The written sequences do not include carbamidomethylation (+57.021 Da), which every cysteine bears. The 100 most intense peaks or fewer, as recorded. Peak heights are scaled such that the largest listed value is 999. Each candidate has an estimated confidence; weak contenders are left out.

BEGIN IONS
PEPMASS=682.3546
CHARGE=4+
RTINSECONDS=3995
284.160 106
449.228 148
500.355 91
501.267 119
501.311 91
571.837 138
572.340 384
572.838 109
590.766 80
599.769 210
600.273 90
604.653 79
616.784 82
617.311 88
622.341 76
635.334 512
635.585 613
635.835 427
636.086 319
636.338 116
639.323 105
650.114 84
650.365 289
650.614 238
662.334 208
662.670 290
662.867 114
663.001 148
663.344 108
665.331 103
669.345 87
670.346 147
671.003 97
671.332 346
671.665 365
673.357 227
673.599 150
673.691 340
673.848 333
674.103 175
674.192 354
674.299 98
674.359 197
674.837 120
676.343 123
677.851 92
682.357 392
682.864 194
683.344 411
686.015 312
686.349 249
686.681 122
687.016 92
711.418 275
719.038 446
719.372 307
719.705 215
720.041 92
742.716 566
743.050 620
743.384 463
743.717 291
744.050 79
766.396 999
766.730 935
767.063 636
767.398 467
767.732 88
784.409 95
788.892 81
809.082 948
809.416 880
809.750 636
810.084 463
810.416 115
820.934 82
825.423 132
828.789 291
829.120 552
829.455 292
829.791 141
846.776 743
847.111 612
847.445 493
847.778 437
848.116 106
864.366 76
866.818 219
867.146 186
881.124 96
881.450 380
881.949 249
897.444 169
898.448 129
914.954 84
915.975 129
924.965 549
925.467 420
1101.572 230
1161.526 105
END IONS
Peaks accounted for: 897.44 (y7+), 449.23 (y7++), 662.87 (y11++), 784.41 (y13++ +NE), 914.95 (y15++ +NM[+15.9949]), 662.33 (y16+++ +R), 719.04 (y18+++ +VA), 742.72 (y19+++ +A), 766.40 (y20+++ +A), 809.08 (y21+++ +Q), 846.78 (y22+++ +L), 635.33 (y22++++), 501.27 (b5+), 686.02 (b19+++), 284.16 (b3-H2O+), 677.85 (precursor-H2O++++), 682.36 (precursor++++), 635.59 (y22++++ 13C), 635.84 (y22++++ 13C2), 636.09 (y22++++ 13C3), 662.67 (y16+++ 13C), 663.00 (y16+++ 13C2), 686.35 (b19+++ 13C), 686.68 (b19+++ 13C2), 687.02 (b19+++ 13C3), 719.37 (y18+++ 13C), 719.71 (y18+++ 13C2), 720.04 (y18+++ 13C3), 743.05 (y19+++ 13C), 743.38 (y19+++ 13C2), 743.72 (y19+++ 13C3), 766.73 (y20+++ 13C), 767.06 (y20+++ 13C2), 767.40 (y20+++ 13C3), 809.42 (y21+++ 13C), 809.75 (y21+++ 13C2), 810.08 (y21+++ 13C3), 847.11 (y22+++ 13C), 847.45 (y22+++ 13C2), 847.78 (y22+++ 13C3), 898.45 (y7+ 13C)
Proposed peptides:
- STLQAAVARNM[+15.9949]NESLKVPEFRVSY | 99%
Modifications: oxidation on M11
Theoretical neutral mass: 2725.3857 Da
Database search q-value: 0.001
Organism: Chlamydomonas reinhardtii
Precursor neutral mass: 2725.389 Da
Order taken from the database: S1-T2, V7-A8, N10-M11, N12-E13, S14-V17, P18-E19, F20-Y24

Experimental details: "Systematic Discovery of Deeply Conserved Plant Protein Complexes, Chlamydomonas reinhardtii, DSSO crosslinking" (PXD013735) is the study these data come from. Sample origin: Chlamydomonas reinhardtii. Co-fractionation and crosslinking mass spectrometry to discover conserved protein complexes in Chlamydomonas reinhardtii. A native cell extract was separated by size exclusion chromatography. Each fraction was crosslinked with DSSO and digested with trypsin or chymotrypsin, and each digest was run twice. Digestion protease: chymotrypsin. Fragmentation was carried out by CID, with Orbitrap Fusion Lumos as the instrument.